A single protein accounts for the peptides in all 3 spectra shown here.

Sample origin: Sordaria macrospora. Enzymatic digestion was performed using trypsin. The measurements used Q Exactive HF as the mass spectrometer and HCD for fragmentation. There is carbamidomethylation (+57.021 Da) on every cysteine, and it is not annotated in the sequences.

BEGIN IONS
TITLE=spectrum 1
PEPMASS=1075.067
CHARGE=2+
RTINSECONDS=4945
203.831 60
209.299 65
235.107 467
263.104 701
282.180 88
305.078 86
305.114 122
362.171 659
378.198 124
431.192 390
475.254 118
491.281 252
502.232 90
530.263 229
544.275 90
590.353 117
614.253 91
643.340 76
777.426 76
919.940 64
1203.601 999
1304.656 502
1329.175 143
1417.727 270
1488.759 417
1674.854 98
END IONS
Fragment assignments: 235.107 a2+; 263.104 b2+; 362.171 b3+; 378.198 y4+; 475.254 b4+; 491.281 y5+; 544.275 b5-H2O+; 590.353 y6+; 614.253 internal-PDSQW; 643.340 b6-H2O+; 1203.601 y11+; 1304.656 y12+; 1417.727 y13+; 1488.759 y14+; 1674.854 y16+
Likeliest peptide: DFVLSVALTPDSQWVLSGSK
Assignment confidence: secure, 99%
Other contenders: none

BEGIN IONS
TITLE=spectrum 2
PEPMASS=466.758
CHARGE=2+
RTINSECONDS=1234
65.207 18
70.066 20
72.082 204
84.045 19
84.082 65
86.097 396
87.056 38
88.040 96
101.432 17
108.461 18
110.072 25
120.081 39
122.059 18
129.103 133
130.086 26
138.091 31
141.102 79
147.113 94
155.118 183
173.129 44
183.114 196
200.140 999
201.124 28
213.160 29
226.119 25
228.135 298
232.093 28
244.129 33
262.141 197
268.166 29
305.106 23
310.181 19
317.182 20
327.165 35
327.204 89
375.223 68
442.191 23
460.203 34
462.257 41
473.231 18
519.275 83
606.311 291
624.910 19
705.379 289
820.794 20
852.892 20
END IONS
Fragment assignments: 72.082 imm V; 84.082 imm K-NH3; 86.097 imm L/I; 87.056 a1+; 88.040 imm D; 129.103 y1-H2O+; 130.086 y1-NH3+; 147.113 y1+; 173.129 internal-SL-CO; 183.114 internal-SL-H2O; 200.140 a2+; 201.124 internal-SL; 213.160 internal-LV; 228.135 b2+; 232.093 internal-SGS; 244.129 y2-H2O+; 262.141 y2+; 310.181 b3-NH3+; 327.204 b3+; 375.223 y3+; 462.257 y4+; 519.275 y5+; 606.311 y6+; 705.379 y7+
Likeliest peptide: NLVSGSLDK
Assignment confidence: secure, 99%
Other contenders: none

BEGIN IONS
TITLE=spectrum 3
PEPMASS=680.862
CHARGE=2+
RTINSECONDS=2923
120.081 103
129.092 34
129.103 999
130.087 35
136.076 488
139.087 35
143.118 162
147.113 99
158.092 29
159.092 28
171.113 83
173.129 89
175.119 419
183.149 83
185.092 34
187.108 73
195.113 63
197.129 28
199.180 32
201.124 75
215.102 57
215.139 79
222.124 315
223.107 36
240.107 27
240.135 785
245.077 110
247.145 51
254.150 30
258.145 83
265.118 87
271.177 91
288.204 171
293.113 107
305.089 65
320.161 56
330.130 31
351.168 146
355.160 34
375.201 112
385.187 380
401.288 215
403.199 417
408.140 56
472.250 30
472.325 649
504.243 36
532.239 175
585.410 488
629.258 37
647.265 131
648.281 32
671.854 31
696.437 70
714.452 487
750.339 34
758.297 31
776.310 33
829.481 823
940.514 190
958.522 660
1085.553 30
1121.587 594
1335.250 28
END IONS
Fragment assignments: 136.076 imm Y; 158.092 y1-NH3+; 175.119 y1+; 222.124 b2-H2O+; 223.107 b2-NH3+; 240.135 b2+; 245.077 internal-ED; 265.118 internal-YE-CO; 271.177 y2-NH3+; 288.204 y2+; 293.113 internal-YE; 375.201 a3+; 385.187 b3-H2O+; 401.288 y3+; 403.199 b3+; 408.140 internal-YED; 472.325 y4+; 504.243 a4+; 532.239 b4+; 585.410 y5+; 629.258 b5-H2O+; 647.265 b5+; 671.854 prec-H2O++; 696.437 y6-H2O+; 714.452 y6+; 758.297 b6-H2O+; 776.310 b6+; 829.481 y7+; 940.514 y8-H2O+; 958.522 y8+; 1121.587 y9+
Likeliest peptide: [Gln->pyro-Glu]-QKYEDEIALLR
Assignment confidence: secure, 99%
Other contenders: none

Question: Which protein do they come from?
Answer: Transcriptional repressor Tup1 N-terminal domain-containing protein (SMACR_07111, A0A8S8ZQ94).

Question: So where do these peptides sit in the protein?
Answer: QKYEDEIALLR (71-81), NLVSGSLDK (488-496), DFVLSVALTPDSQWVLSGSK (529-548).

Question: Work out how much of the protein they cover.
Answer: 40 of 607 residues (7%).